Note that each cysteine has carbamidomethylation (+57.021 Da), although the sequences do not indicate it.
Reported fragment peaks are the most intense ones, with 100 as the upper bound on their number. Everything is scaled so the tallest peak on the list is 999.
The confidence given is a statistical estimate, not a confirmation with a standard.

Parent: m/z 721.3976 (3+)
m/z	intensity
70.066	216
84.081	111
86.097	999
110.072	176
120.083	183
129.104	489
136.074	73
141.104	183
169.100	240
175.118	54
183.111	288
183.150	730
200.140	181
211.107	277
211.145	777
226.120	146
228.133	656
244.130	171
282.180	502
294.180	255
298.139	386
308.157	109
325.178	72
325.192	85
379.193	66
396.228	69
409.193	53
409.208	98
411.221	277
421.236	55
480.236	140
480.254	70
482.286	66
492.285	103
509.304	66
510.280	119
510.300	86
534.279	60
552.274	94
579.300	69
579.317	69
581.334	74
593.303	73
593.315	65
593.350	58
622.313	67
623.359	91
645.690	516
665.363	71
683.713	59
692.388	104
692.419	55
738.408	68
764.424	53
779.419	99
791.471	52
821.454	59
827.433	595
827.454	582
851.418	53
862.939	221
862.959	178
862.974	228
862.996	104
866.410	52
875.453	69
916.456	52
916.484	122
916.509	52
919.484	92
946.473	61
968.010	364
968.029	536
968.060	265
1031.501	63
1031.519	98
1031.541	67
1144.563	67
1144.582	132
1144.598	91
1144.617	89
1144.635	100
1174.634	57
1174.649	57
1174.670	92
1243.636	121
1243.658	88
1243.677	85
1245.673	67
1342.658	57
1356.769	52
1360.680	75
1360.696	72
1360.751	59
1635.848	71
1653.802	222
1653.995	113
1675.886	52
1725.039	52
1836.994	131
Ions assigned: imm(P) 70.066, imm(K-NH3) 84.081, imm(L/I) 86.097, imm(H) 110.072, imm(F) 120.083, a(2) 200.140, b(2)-NH3 211.107, b(2) 228.133, PLA internal 282.180, y(2) 294.180, PAE internal 298.139, b(3)-NH3 308.157, b(3) 325.192, y(3) 409.208, PAEL internal 411.221, y(4) 480.254, b(5)-NH3 492.285, b(5) 509.304, y(18)+++ 645.690, y(6) 692.388, y(7) 779.419, y(15)++ 827.454, y(16)++ 862.959, y(8) 916.484, y(18)++ 968.029, y(9) 1031.519, y(10) 1144.598, y(11) 1243.677, y(12) 1356.769, y(15)-H2O 1635.848
Putative peptide: INPLAPAELVIDHSVIADKF [99%]
Intensity explained: 45% | Bonds covered: 14 of 19 | Neutral mass: 2161.171 Da | Specificity: one end was not made by the enzyme | Order not fixed by the main ion series: I1-N2, P6-E8, V15-I16, K19-F20

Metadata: Source organism: Streptomyces globisporus. Peptides were generated by digestion with trypsin. The data come from TripleTOF 5600.